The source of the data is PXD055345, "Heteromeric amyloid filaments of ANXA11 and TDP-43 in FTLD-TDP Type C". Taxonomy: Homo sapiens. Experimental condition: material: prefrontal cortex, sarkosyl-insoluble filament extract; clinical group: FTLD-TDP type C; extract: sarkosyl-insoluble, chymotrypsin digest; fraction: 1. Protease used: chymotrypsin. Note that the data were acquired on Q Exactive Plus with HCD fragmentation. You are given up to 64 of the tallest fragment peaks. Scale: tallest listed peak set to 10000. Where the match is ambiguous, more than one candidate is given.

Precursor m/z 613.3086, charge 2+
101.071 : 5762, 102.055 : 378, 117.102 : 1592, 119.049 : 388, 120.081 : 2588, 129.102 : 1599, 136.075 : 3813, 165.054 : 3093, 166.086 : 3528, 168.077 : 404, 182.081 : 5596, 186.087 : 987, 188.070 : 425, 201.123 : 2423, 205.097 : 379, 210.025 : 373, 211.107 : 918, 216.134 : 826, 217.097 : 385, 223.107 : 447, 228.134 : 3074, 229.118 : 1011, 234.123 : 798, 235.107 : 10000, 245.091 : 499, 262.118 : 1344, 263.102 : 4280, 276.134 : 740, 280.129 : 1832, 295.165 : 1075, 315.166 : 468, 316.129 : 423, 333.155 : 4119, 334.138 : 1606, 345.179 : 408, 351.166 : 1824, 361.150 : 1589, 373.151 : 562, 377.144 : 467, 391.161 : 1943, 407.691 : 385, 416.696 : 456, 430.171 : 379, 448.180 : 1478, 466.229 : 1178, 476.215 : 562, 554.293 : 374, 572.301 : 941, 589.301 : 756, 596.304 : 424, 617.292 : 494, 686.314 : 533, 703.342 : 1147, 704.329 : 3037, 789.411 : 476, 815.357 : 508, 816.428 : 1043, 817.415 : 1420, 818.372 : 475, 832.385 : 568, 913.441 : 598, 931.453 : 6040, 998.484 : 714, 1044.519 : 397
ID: VQSKEMIDIY
Confidence in the match: 0.99
Mods: none | Intensity explained: 35% | Cleavages seen: 7 of 9 | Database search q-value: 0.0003 | Measured neutral mass: 1224.603 Da | Residues whose order the peaks leave open: V1-Q2, K4-E5
Fragment matches: Q immonium = 101.071, E immonium = 102.055, Y immonium = 136.075, y1 = 182.081, b2-NH3 = 211.107, b2 = 228.134, y2 = 295.165, b3 = 315.166, internal-SKE = 345.179, b8++ = 466.229, internal-SKEM = 476.215, b5-H2O = 554.293, b5 = 572.301, b6-NH3 = 686.314, b6 = 703.342, b7 = 816.428, b8-H2O = 913.441, b8 = 931.453, y8 = 998.484